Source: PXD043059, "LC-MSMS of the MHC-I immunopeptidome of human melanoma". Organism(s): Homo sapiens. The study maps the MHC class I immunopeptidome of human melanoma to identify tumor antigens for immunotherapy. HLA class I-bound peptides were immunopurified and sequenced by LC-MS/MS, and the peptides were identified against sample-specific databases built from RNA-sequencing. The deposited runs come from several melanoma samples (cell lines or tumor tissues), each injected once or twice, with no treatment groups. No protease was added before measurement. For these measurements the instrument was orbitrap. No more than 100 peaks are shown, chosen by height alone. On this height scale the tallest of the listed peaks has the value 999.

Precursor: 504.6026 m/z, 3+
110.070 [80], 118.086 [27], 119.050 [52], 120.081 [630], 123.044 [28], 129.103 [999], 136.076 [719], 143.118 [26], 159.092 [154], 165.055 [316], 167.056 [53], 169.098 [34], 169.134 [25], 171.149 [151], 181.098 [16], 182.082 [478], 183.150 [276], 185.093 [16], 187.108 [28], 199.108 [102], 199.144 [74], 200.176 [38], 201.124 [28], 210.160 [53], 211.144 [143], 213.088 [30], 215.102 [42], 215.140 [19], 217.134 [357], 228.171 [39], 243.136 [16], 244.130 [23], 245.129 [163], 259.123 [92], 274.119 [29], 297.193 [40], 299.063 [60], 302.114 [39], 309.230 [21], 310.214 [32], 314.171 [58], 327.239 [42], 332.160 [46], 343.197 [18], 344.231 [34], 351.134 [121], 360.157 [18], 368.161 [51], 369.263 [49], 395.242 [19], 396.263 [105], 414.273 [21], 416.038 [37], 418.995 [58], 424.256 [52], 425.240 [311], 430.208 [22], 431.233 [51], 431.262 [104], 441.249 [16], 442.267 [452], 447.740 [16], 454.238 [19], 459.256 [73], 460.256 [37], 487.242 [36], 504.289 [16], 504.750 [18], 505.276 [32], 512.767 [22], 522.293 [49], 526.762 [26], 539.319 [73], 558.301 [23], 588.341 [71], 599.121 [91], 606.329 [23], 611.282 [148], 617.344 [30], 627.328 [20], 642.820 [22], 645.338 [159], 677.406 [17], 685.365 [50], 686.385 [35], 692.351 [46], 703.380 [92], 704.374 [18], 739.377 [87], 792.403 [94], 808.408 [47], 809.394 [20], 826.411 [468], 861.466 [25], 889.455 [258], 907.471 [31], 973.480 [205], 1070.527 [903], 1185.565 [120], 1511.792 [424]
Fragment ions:
- 182.082: y1
- 368.161: y2
- 611.282: y4
- 739.377: y5
- 826.411: y6
- 973.480: y7
- 487.242: y7++
- 1070.527: y8
- 1185.565: y9
- 642.820: y10++
- 692.351: y11++
- 228.171: b2
- 327.239: b3
- 442.267: b4
- 539.319: b5
- 686.385: b6
- 808.408: y6-H2O
- 526.762: y8-H2O++
- 210.160: b2-H2O
- 211.144: b2-NH3
- 309.230: b3-H2O
- 310.214: b3-NH3
- 424.256: b4-H2O
- 425.240: b4-NH3
- 522.293: b5-NH3
- 200.176: a2
- 414.273: a4
- 1511.792: prec
- 171.149: internal-VV-CO
- 185.093: internal-DP-CO
- 187.108: internal-VD-CO
- 199.144: internal-VV
- 213.088: internal-DP
- 215.102: internal-VD
- 217.134: internal-PF-CO
- 244.130: internal-KD
- 245.129: internal-PF
- 274.119: internal-DW-CO
- 302.114: internal-DW
- 314.171: internal-VVD
- 332.160: internal-PFS
- 344.231: internal-SKK
- 360.157: internal-DPF
- 430.208: internal-KDW
- 459.256: internal-SKKD
- 460.256: internal-PFSK
- 558.301: internal-KKDW
- 703.380: internal-PFSKKD
- 120.081: immonium F
- 136.076: immonium Y
- 159.092: immonium W
Possible sequences:
1. KVVDPFSKKDWY - 99%
Calculated monoisotopic mass: 1510.7820 Da; Precursor mass error: +2.6 ppm; Bond coverage: 10 of 11; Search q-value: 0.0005; Protein match: Small ribosomal subunit protein eS1 (RPS3A, P61247); Observed mass: 1510.786 Da; Residues the ladder does not order: K9-D10